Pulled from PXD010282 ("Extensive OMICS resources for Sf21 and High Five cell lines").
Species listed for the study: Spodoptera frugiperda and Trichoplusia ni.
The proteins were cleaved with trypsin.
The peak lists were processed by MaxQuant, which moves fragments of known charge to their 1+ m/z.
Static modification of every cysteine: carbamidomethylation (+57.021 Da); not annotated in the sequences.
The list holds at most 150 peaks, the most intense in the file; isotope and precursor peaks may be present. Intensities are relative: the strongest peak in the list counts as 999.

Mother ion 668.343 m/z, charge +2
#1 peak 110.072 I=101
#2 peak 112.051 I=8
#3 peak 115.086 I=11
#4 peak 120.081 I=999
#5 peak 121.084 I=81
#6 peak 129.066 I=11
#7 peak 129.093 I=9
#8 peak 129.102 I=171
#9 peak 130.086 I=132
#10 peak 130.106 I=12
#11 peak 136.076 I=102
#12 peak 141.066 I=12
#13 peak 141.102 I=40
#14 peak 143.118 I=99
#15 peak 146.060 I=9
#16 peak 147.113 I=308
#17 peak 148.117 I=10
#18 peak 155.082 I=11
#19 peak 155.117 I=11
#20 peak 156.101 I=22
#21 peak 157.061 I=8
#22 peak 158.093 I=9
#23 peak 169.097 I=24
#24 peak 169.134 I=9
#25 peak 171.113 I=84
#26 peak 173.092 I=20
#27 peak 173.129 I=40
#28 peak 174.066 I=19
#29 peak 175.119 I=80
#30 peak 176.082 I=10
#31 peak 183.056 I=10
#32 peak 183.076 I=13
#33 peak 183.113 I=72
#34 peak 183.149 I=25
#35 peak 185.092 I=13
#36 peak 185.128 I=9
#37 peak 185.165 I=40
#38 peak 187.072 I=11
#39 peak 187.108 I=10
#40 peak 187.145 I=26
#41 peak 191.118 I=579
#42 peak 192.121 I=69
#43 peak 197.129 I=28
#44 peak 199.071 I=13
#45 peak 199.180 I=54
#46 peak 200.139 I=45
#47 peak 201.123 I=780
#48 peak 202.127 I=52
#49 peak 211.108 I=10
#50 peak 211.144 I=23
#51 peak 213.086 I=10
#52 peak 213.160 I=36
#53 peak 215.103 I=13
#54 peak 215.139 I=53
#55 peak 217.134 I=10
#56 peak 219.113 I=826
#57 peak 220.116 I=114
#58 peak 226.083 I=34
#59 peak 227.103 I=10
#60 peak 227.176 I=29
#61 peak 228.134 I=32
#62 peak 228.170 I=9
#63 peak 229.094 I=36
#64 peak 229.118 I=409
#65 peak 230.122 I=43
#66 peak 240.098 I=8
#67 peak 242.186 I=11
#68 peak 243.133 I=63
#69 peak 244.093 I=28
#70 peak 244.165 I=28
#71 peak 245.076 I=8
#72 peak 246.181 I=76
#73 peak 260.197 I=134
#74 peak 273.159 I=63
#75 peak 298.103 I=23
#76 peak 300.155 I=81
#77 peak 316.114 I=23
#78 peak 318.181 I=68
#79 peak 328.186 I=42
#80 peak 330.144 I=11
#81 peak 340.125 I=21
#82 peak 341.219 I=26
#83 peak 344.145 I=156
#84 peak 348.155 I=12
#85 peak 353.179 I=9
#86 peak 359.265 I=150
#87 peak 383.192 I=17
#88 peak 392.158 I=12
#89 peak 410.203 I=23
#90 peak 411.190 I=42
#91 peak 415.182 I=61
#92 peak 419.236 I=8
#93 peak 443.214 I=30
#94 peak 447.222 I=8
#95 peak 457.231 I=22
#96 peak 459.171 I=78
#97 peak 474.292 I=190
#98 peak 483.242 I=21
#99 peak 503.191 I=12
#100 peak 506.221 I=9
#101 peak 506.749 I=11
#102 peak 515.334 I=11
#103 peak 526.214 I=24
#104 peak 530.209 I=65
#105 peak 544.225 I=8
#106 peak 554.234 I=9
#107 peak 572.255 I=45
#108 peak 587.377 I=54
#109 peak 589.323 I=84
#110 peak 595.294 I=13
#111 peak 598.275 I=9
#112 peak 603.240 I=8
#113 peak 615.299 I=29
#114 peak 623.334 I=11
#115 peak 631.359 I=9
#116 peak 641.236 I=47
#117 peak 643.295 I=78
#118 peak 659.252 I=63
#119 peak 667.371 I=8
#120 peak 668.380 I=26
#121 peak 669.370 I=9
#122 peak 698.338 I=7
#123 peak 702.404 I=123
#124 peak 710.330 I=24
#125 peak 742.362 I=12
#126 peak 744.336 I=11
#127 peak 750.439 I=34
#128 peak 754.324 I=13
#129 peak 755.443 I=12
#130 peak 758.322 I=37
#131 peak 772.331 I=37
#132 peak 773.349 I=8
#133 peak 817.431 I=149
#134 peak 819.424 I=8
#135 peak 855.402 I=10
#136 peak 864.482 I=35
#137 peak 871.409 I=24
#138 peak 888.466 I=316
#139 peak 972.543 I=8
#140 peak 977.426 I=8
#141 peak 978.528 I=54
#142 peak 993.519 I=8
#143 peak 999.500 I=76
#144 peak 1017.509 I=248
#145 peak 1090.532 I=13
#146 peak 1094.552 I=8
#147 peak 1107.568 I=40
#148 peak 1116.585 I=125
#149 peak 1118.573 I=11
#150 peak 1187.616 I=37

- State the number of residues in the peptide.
  A total of 11 residues.

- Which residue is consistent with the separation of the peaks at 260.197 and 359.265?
  The residue matching the gap of 99.068 is valine (V), residue mass 99.068.

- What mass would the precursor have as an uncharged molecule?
  First m/z − 1.00728, then × 2: 1334.671 Da.

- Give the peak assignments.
  129.10 -> y1-H2O, 130.09 -> y1-NH3, 130.11 -> y1-H2O M+1, 136.08 -> immonium Y, 147.11 -> y1, 148.12 -> y1 M+1, 201.12 -> a2, 202.13 -> a2 M+1, 211.11 -> b2-H2O, 229.12 -> b2, 230.12 -> b2 M+1, 242.19 -> y2-H2O, 260.20 -> y2, 328.19 -> LDV internal, 359.27 -> y3, 392.16 -> NNY internal, 474.29 -> y4, 506.22 -> NYLD internal, 587.38 -> y5, 750.44 -> y6, 864.48 -> y7, 977.43 -> b8, 978.53 -> y8, 1090.53 -> y9-NH3, 1107.57 -> y9

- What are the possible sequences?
  DLENNYLDVLK, 99%